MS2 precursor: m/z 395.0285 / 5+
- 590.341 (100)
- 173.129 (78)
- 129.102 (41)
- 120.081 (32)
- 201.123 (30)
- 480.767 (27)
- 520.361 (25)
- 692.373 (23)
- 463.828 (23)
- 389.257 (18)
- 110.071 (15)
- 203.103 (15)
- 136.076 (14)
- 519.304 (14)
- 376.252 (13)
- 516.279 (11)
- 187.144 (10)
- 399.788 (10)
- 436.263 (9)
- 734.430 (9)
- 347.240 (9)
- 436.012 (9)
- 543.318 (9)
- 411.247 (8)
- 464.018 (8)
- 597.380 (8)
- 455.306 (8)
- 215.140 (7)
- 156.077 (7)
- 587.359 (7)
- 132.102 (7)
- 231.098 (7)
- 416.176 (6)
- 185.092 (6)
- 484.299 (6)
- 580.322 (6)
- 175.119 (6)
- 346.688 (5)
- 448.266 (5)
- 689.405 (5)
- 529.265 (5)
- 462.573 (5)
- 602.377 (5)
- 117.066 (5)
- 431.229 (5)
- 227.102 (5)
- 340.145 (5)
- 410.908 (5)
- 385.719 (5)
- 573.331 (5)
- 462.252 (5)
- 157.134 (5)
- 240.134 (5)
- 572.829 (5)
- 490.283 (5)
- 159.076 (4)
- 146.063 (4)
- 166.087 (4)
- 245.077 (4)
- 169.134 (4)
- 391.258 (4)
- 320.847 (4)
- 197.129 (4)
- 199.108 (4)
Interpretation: TELGRAAKLAPEFAKRNV 90%
Error: -0.0 ppm
Intensity explained: 18%
Cleavages seen: 7 of 17
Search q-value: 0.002
Source protein: Peroxiredoxin-6 (PRDX6, P30041)
Protein positions: 49-66
Species: Homo sapiens
Measured neutral mass: 1970.106 Da
Order not fixed by the main ion series: T1-E2, G4-K8, P11-E12, A14-V18
Ion assignments: imm. F (120.081), a2 (203.103), b2 (231.098), y8+++ (320.847), b13+++ (462.252), y8++ (480.767), y9++ (516.279), y15+++ (543.318), y10++ (572.829), y10++ M+1 (573.331), y5 (587.359), y6 (734.430)

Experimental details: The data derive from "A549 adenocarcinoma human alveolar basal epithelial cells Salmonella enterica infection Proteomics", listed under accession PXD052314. The study's record names Escherichia coli and Homo sapiens. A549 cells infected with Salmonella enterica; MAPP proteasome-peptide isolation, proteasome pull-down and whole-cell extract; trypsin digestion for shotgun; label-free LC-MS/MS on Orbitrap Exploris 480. The analysis was done without digesting the sample with a protease. Fragment spectra were generated by HCD and measured on Orbitrap Exploris 480.